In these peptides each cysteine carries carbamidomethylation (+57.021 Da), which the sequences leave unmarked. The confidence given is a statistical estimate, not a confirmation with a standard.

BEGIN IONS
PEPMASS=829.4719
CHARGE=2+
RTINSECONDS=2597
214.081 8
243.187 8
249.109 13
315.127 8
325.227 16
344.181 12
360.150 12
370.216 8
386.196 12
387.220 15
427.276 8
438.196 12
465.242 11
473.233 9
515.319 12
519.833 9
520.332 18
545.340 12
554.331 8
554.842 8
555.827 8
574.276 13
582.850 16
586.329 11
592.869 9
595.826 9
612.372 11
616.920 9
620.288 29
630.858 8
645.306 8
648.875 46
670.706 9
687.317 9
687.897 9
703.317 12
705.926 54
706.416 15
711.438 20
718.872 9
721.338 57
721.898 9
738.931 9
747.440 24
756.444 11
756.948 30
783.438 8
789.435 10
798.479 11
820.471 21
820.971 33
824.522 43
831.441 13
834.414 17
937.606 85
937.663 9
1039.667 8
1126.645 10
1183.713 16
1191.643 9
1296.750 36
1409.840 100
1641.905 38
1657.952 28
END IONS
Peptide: SVSLKPVLITSGNLTE - very strong
Modified residues: none; Chemical formula: C73H128N18O25; Monoisotopic mass: 1656.9298 Da; Mass error: -0.3 ppm; Bonds covered: 9 of 15; Measured neutral mass: 1656.929 Da; Cleavage: one end was not made by the enzyme; Order not fixed by the main ion series: S1-L4, S11-N13, T15-E16
Fragment annotation: y2 +TE 249.109; y6 620.288; y7 +T 721.338; y8 +I 834.414; b4 387.220; b5 +K 515.319; b6 +P 612.372; b7 +V 711.438; b8 +L 824.522; b9 +I 937.606; b10^2 +T 519.833; b13 +SGN 1296.750; b13^2 648.875; b14 +L 1409.840; y3-H2O 344.181; y7-H2O 703.317; b11-H2O^2 554.331; b11-NH3^2 554.842; b12-H2O^2 582.850; b15-NH3^2 747.440; precursor-H2O^2 820.471; precursor-NH3^2 820.971; TSGN internal 360.150

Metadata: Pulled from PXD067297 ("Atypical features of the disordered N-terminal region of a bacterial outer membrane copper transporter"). Source organism: Caulobacter vibrioides NA1000. The digest was prepared with trypsin. The instrument used was timsTOF Pro.